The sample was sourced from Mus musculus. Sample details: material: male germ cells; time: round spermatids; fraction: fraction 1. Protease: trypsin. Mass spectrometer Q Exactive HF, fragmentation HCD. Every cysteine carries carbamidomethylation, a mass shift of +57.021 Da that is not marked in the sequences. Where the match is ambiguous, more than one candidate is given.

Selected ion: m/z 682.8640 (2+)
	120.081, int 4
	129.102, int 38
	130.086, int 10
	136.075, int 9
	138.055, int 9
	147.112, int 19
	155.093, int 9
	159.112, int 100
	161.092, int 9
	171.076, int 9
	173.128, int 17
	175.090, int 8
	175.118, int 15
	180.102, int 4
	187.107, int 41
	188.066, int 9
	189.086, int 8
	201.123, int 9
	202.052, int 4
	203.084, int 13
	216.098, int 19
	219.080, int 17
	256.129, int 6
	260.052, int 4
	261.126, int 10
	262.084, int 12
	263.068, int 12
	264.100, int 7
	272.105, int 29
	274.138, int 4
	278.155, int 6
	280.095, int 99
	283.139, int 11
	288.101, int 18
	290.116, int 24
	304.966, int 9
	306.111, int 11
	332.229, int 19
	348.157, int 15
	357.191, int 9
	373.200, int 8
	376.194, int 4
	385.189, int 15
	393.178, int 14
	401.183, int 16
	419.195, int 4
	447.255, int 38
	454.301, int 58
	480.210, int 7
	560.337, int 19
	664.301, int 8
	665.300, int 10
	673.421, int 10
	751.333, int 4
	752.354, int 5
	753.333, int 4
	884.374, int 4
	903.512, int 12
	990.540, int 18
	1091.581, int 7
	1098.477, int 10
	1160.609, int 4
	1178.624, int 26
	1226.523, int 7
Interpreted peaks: y1 (147.11), y3 (332.23), y4 (447.26), y5 (560.34), y6 (673.42), y8 (903.51), y9 (990.54), y10 (1091.58), y11 (1178.62), b2 (187.11), b3 (274.14), y1-H2O (129.10), y1-NH3 (130.09), y11-H2O (1160.61), b3-H2O (256.13), a2 (159.11)
Candidate: SVSTSTEIIN[Deamidated]GKK - 99%
PTMs: deamidation on N10
Calculated monoisotopic mass: 1363.7195 Da
Share of listed intensity explained: 37%
Bonds covered: 9 of 12
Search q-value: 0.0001
Protein: DnaJ homolog subfamily B member 3 (Dnajb3, O35723)
Position in protein: 191-203
Species: Mus musculus
Measured neutral mass: 1363.713 Da